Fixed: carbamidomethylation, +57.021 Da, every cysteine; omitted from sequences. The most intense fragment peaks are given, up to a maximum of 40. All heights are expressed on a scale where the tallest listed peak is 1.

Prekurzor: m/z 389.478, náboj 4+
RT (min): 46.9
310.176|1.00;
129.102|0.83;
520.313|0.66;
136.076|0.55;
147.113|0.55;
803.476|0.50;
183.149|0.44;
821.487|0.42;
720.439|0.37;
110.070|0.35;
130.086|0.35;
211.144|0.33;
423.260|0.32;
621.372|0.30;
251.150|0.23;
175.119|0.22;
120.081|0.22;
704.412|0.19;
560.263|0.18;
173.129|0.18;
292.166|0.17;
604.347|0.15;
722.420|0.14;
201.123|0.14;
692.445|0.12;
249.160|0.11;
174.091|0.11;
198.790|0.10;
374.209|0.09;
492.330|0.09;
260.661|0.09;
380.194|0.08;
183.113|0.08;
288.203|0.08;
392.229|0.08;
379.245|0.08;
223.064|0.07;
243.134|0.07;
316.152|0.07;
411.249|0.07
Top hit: KLHLEVTVDPIYK (99%)
Mods: none
Molecular formula: C73H119N17O20
Explained intensity: 85%
Bonds covered: 9 of 12
Source protein: Putative heat shock protein (G4V8X9)
Taxon: Schistosoma mansoni
Measured neutral mass: 1553.883 Da
Peak assignments:
y(1) 147.113
y(2) 310.176
y(3) 423.260
y(4) 520.313
y(4)²⁺ 260.661
b(3) 379.245
b(4) 492.330
b(5) 621.372
b(6) 720.439
b(7) 821.487
b(7)²⁺ 411.249
y(1)-H2O 129.102
y(1)-NH3 130.086
y(2)-H2O 292.166
b(5)-NH3 604.347
b(7)-H2O 803.476
a(6) 692.445
int(VT-CO) 173.129
int(VT-H2O) 183.113
int(PI-CO) 183.149
int(VT) 201.123
int(PI) 211.144
int(LE) 243.134
int(LH) 251.150
int(TVD) 316.152
int(PIY) 374.209
int(HLE) 380.194
H immonium 110.070
Y immonium 136.076

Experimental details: Organism of origin: Schistosoma mansoni. Experimental condition: material: esophageal fragment; time: adult, 45 days after mouse infection. Digested with trypsin.